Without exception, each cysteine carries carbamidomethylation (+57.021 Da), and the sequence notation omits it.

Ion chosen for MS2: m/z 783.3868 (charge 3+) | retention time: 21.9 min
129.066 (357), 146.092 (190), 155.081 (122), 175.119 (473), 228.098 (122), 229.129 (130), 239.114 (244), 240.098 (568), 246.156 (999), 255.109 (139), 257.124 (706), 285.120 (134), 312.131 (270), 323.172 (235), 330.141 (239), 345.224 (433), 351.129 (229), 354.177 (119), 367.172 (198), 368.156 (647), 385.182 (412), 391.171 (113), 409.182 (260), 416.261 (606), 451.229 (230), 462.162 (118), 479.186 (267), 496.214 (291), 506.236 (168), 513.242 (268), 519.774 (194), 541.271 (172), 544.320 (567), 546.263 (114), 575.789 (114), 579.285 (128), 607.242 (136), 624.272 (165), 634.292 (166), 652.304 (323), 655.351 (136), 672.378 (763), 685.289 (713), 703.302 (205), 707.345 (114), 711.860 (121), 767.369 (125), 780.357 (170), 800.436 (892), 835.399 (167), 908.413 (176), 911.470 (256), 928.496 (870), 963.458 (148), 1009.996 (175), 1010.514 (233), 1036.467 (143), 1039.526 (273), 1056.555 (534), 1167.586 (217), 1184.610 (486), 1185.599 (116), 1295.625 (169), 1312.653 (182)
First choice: AGGSGPPQQQQQQQQQQQAVAR
Estimated confidence: firm
Modifications: none
Elemental formula: C94H154N36O35
Theoretical neutral mass: 2347.1377 Da
Matched intensity: 65%
Bonds covered: 15 of 21
Precursor neutral mass: 2347.139 Da
Residues whose order the peaks leave open: A1-G2, G3-G5, P6-Q8
Explained peaks: 129.066 b2, 155.081 internal GP, 175.119 y1, 229.129 y2-NH3, 246.156 y2, 255.109 b4-H2O, 257.124 internal QQ, 312.131 b5-H2O, 323.172 internal PPQ, 330.141 b5, 345.224 y3, 354.177 internal PQQ, 385.182 internal QQQ, 409.182 b6-H2O, 416.261 y4, 451.229 internal PPQQ, 506.236 b7-H2O, 513.242 internal QQQQ, 544.320 y5, 579.285 internal PPQQQ, 634.292 b8-H2O, 652.304 b8, 655.351 y6-NH3, 672.378 y6, 707.345 internal PPQQQQ, 780.357 b9, 800.436 y7, 908.413 b10, 911.470 y8-NH3, 928.496 y8, 1039.526 y9-NH3, 1056.555 y9, 1167.586 y10-NH3, 1184.610 y10

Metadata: Sample origin: Homo sapiens. Sample conditions: clinical group: histologically normal; time: adult; material: B cells; extract: basic reversed-phase peptide fractionation; method: basic reversed-phase fractionation, LTQ Orbitrap Elite; fraction: 10. The fragmentation method was HCD.